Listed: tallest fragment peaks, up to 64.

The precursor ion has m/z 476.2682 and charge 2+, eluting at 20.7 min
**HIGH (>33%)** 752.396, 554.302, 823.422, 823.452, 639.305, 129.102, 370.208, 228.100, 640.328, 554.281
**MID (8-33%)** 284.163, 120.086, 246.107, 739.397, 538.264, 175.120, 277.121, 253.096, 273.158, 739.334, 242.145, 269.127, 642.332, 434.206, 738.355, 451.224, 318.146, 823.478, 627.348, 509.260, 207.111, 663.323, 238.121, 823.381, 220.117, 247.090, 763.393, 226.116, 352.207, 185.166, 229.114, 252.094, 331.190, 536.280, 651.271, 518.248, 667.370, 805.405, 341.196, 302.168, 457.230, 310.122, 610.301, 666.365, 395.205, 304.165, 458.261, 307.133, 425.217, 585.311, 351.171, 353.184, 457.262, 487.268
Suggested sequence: KALTSFER
P(correct): 99%
Modifications: none
Error: +3.5 ppm
Explained intensity: 24%
Protein: Trifunctional enzyme subunit alpha, mitochondrial (Hadha, Q8BMS1)
Residues: 415-422
Annotation: 175.120 -> y1, 242.145 -> b5-H2O^2+, 304.165 -> y2, 434.206 -> y3-NH3, 451.224 -> y3, 538.264 -> y4, 639.305 -> y5, 752.396 -> y6, 805.405 -> y7-H2O, 823.422 -> y7

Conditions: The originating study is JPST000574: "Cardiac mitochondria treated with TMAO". The sample was obtained from Mus musculus. Sample details: run type: fraction series; material: cardiac mitochondria; extract: SDS-PAGE in-gel tryptic digest. Digestion protease: trypsin. The measurements were made on TripleTOF 5600.